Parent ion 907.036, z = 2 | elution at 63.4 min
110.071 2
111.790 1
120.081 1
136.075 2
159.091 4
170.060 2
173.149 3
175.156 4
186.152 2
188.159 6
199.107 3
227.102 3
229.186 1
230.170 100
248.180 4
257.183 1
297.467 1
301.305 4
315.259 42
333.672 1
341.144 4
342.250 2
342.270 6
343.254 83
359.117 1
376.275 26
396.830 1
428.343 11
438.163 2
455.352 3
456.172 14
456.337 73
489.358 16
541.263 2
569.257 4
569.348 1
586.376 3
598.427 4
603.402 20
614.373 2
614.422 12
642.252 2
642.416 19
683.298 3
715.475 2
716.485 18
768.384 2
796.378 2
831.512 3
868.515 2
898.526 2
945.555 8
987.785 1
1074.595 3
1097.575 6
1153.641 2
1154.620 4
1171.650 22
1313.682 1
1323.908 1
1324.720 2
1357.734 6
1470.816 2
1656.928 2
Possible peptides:
- (tmt)-IIWPENDINLK(tmt) | confident
Modifications: a TMT 6/10/11-plex tag on the N-terminus and a TMT 6/10/11-plex tag on K11; Theoretical neutral mass: 1812.0551 Da; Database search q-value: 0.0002; Order not fixed by the main ion series: none
Peaks accounted for: y1 = 376.28, y2 = 489.36, y3 = 603.40, y4 = 716.49, y5 = 831.51, y6 = 945.56, y7 = 1074.60, y8 = 1171.65, y9 = 1357.73, y10 = 1470.82, b1 = 343.25, b2 = 456.34, b3 = 642.42, b5 = 868.52, b7 = 1097.58, y3-NH3 = 586.38, y8-H2O = 1153.64, y8-NH3 = 1154.62, a1 = 315.26, a2 = 428.34, a3 = 614.42, parent-NH3++ = 898.53, internal-PE-CO = 199.11, internal-PE = 227.10, internal-PEN = 341.14, internal-END = 359.12, internal-PEND = 456.17, internal-PENDI = 569.26, internal-PENDIN = 683.30, imm. W = 159.09, cleaved tag = 230.17

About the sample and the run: Protein digestion was performed with trypsin.